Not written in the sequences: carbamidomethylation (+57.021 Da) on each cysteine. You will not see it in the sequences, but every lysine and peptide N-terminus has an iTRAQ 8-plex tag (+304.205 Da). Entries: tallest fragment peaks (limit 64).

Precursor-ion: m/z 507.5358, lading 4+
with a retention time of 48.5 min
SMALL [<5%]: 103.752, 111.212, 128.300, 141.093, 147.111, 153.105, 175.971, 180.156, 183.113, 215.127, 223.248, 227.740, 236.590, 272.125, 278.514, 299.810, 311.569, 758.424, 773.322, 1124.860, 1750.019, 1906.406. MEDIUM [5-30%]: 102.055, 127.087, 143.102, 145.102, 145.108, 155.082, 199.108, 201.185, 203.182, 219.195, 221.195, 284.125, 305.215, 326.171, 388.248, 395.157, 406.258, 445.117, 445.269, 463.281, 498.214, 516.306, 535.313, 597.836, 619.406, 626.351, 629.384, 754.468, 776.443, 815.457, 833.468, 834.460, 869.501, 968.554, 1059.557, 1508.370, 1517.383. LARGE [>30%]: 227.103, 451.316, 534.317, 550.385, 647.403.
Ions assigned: y1 +K (451.316); y2 +V (550.385); y4 +GF (754.468); y5 +D (869.501); y8++ +PEV (597.836); y9++ +G (626.351); b1 +T (406.258); b2 +G (463.281); b3 +A (534.317); b4 +L (647.403); b5 +E (776.443); b6 +G (833.468); b8 +PE (1059.557); b2-H2O (445.269); b3-H2O (516.306); b4-H2O (629.384); b5-H2O (758.424); b6-H2O (815.457); a4 (619.406); internal GP-CO (127.087); internal GP (155.082); internal PE-CO (199.108); internal PE (227.103); internal VDG (272.125); internal EGP (284.125); internal PEV (326.171); internal PEVDG (498.214); imm E (102.055); intact tag (305.215); b3 iso1 (535.313); b6 iso1 (834.460)
Top hit: TGALEGPEVDGFVK
Assignment confidence: 0.99
Modified residues: only the fixed ones | Elemental formula: C77[13C]14H147N21[15N]2O28 | Explained intensity: 77% | Bond coverage: 11 of 13 | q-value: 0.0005 | Source protein: Secretagogin (Scgn, Q6R556) | Position in protein: 214-227

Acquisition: In terms of species, the sample is from Rattus rattus. Proteins digested, iTRAQ 8-plex labelled, pooled, fractionated by liquid chromatography (fractions each run separately), analysed by LC-MS/MS on LTQ Orbitrap Velos. Conditions of this sample: material: INS-1E insulinoma cells; strain: INS-1E. The peptides come from proteins digested with trypsin. Instrument used: LTQ Orbitrap Velos. Fragmentation used: HCD.